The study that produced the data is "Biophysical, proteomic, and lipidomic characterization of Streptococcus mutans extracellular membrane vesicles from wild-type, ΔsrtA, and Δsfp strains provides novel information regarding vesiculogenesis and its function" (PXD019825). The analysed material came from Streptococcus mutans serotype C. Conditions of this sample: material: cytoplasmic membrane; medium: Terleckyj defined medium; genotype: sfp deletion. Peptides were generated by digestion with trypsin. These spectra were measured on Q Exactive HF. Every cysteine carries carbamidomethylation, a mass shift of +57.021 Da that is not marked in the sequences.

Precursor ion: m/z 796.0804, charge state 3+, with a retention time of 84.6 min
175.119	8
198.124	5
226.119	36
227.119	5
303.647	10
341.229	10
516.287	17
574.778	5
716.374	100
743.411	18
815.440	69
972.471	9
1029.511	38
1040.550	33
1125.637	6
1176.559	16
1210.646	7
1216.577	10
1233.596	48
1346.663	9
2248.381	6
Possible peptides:
1) RAIPYDVPQIGFGNDNINNLR	99%
Modifications: none | Monoisotopic mass: 2385.2189 Da | Precursor mass error: +0.2 ppm | Intensity explained: 93% | Bond coverage: 11 of 20 | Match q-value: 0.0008 | Source protein: Alpha-1,4 glucan phosphorylase (IGS65_001035, A0AAX1K3M9) | Measured neutral mass: 2385.219 Da | Specificity: one end was not made by the enzyme
Peak identities: b6 = 716.374; b7 = 815.440; y11 = 1233.596; y9 = 1029.511; int. PQ = 226.119; b9 = 1040.550; y6 = 743.411; y4 = 516.287; y10 = 1176.559; y11-NH3 = 1216.577; b3 = 341.229; y8 = 972.471; y12 = 1346.663; y1 = 175.119; b11 = 1210.646; int. PQ-CO = 198.124